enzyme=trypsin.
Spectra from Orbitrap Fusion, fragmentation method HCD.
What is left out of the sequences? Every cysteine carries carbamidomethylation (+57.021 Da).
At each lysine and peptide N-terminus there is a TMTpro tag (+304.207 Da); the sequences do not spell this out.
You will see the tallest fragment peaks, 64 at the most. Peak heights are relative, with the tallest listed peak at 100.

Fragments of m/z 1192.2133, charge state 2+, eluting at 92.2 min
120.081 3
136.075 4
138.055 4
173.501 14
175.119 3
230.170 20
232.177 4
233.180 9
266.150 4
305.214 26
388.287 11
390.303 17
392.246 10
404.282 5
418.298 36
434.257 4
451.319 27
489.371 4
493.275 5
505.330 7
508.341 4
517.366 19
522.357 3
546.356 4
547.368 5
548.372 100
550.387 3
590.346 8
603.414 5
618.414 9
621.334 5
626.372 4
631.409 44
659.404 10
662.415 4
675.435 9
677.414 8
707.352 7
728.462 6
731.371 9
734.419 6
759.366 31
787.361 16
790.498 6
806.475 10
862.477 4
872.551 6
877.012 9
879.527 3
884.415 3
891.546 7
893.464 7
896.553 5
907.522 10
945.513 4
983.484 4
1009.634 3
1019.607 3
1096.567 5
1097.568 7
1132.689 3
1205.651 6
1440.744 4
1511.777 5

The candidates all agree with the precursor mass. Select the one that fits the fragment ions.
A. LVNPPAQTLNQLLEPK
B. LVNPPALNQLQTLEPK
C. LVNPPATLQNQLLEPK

LVNPPALNQLQTLEPK, candidate B. Tally of matched b and y ions: 10 for A, 14 for B and 10 for C.

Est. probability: 0.99
Peaks accounted for: 266.15 int PPA; 305.21 tag ion; 390.30 a1; 418.30 b1; 451.32 y1; 489.37 a2; 493.28 int PPALN; 517.37 b2; 548.37 y2; 603.41 a3; 621.33 int PPALNQ; 631.41 b3; 659.40 y3-18; 677.41 y3; 728.46 b4; 790.50 y4; 877.01 y13^2+; 879.53 b6-17; 891.55 y5; 896.55 b6; 1009.63 b7; 1019.61 y6; 1132.69 y7